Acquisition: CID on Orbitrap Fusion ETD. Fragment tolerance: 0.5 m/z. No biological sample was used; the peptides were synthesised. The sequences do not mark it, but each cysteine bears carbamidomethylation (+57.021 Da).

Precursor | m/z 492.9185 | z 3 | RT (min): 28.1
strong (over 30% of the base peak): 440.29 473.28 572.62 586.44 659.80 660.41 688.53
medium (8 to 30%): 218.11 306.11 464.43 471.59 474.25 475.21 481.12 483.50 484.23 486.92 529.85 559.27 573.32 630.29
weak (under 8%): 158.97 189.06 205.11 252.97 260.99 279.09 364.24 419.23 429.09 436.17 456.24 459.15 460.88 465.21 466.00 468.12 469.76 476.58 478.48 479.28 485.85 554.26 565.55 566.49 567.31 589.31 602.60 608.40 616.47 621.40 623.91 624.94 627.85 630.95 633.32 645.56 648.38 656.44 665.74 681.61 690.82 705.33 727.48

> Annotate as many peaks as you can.
y(2) +AK	218.11
y(9)++	529.85
y(10)++ +L	586.44
y(11)++ +F	659.80
y(11)+++	440.29
y(12)++ +G	688.53
b(2) +TG	158.97
b(3) +F	306.11
b(4) +L	419.23
b(11)++	630.29
precursor-H2O+++	486.92

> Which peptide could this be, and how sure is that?
TGFLM(+15.99)SSYKVEAK, probability 99%

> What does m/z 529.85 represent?
The peak at m/z 529.85 comes from y(9)++, that is, the last 9 residues (MSSYKVEAK), charge 2+.

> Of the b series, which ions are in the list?
b2, b3, b4 and b11.